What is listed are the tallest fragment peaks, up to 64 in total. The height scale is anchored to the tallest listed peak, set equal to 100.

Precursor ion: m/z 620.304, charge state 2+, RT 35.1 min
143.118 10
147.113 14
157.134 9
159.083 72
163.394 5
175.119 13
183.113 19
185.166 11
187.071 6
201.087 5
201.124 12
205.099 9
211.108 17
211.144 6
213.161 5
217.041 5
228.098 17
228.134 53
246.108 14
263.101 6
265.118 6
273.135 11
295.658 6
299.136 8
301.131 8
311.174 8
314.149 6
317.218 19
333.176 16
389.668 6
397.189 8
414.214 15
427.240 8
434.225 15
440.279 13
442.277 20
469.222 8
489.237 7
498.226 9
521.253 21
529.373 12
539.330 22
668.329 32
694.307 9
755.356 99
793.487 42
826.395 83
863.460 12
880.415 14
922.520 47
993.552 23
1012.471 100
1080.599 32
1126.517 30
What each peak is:
* 147.113 = y1
* 333.176 = y3
* 434.225 = y4
* 521.253 = y5
* 668.329 = y6
* 755.356 = y7
* 826.395 = y8
* 1012.471 = y9
* 1126.517 = y10
* 228.134 = b2
* 414.214 = b3
* 498.226 = y9-NH3^2
* 211.108 = b2-NH3
* 397.189 = b3-NH3
* 187.071 = int(GE)
* 273.135 = int(NW-CO)
* 301.131 = int(NW)
Peptide: INWASFSTGEK
Chance of being right: 0.65
Lower-ranked matches: LNWASFSTGEK [0.30]
The sequence fits with Ile and with Leu.
Precursor neutral mass: 1238.593 Da
Further peaks fit a co-eluting peptide: SASAETYLVGLK, 2+, precursor 619.83. Ions: b3 246.108, y3 317.218, y5 529.373, y7 793.487, y8 922.520, y10 1080.599

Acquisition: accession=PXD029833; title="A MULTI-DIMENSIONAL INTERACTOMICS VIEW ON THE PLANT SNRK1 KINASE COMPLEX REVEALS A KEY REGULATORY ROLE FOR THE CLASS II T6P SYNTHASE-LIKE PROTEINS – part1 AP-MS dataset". The biological material was derived from Arabidopsis thaliana. Enzyme: trypsin.